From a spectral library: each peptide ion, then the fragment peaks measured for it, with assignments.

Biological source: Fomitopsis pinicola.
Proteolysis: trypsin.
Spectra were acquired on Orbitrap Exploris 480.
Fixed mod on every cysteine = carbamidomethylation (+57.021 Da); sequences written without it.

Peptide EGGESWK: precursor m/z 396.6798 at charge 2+
120.081	60	?
129.066	6	?
129.102	51	y_1-H2O
130.051	8	?
130.066	10	?
130.086	54	y_1-NH3
141.066	43	?
143.081	9	?
147.077	15	?
147.113	100	y_1
159.077	21	a_2
159.092	47	imm. W
161.092	8	?
169.061	82	b_2-H2O
170.045	9	?
170.062	11	b_2-H2O M+1
175.071	8	?
175.119	14	?
181.932	12	?
187.071	54	b_2
189.088	6	?
198.088	18	?
226.119	10	?
226.541	28	?
226.571	7	?
228.097	5	?
237.141	6	?
240.868	15	?
244.093	11	b_3
246.125	21	internal SW-CO
247.124	9	?
248.161	8	?
256.095	7	?
258.879	38	?
266.132	7	y_4-H2O²⁺
274.119	19	internal SW
285.636	5	?
285.885	17	?
286.131	11	?
288.171	6	?
294.643	22	y_5-H2O²⁺
303.649	6	y_5²⁺
316.168	11	y_2-NH3
323.154	13	y_6-H2O²⁺
327.128	6	?
333.192	35	y_2
335.195	9	?
341.908	7	?
377.932	9	?
379.904	19	?
420.224	88	y_3
424.148	6	?
442.161	6	b_5-H2O
473.274	35	?
513.248	6	?
531.257	34	y_4-H2O
549.271	18	y_4
588.279	15	y_5-H2O
604.370	10	?
606.290	31	y_5
607.282	11	?
620.343	8	?
645.300	6	y_6-H2O
663.305	20	y_6
Reliability: almost certain

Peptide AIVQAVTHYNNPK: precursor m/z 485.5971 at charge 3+
120.081	9	?
129.102	65	y_1-H2O
130.087	8	y_1-NH3
143.117	7	?
143.752	6	?
147.113	10	y_1
157.134	83	a_2
175.120	11	?
185.129	29	b_2
187.146	6	?
200.104	9	?
226.557	100	?
228.134	23	?
242.186	10	?
244.165	14	y_2
271.183	8	?
299.171	21	internal VQA
307.927	10	?
325.657	7	?
359.287	8	?
365.232	16	?
370.571	8	?
384.134	8	?
449.975	10	?
466.999	30	?
522.271	8	y_9²⁺
577.788	30	y_10-NH3²⁺
586.295	8	y_10²⁺
600.353	9	?
635.311	10	y_5
635.828	10	y_11²⁺
636.325	16	y_11²⁺ M+1
729.458	25	?
730.452	9	?
772.377	11	y_6
873.434	20	y_7
875.448	7	?
972.498	8	y_8
1043.537	20	y_9
Reliability: almost certain